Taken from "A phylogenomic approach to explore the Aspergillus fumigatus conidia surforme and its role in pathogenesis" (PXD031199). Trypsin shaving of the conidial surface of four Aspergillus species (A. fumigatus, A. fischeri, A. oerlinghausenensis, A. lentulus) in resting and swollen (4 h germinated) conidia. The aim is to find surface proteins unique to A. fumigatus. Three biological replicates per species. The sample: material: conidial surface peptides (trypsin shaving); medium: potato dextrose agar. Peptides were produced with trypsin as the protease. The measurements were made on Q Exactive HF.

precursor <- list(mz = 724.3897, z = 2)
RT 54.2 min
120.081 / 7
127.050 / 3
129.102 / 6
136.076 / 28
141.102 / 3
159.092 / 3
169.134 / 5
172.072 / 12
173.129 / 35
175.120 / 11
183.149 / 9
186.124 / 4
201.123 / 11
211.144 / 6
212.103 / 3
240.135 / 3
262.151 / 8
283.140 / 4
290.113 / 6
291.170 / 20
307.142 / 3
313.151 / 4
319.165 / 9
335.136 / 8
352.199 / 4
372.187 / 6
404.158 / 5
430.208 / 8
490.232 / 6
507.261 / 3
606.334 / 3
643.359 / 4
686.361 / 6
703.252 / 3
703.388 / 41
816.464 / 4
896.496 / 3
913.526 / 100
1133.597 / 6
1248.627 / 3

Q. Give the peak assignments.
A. 175.120 = y1, 606.334 = y6, 703.388 = y7, 352.199 = y7^2, 816.464 = y8, 913.526 = y9, 1133.597 = y11, 201.123 = b2, 372.187 = b4, 686.361 = y7-NH3, 896.496 = y9-NH3, 173.129 = a2, 172.072 = NG internal, 183.149 = PL-CO internal, 211.144 = PL internal, 212.103 = PGG internal, 283.140 = PGGA internal, 335.136 = NGY internal, 430.208 = PGGAF internal, 120.081 = Imm-F, 136.076 = Imm-Y

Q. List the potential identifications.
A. SINGYPLPGGAFVR, confident, 99%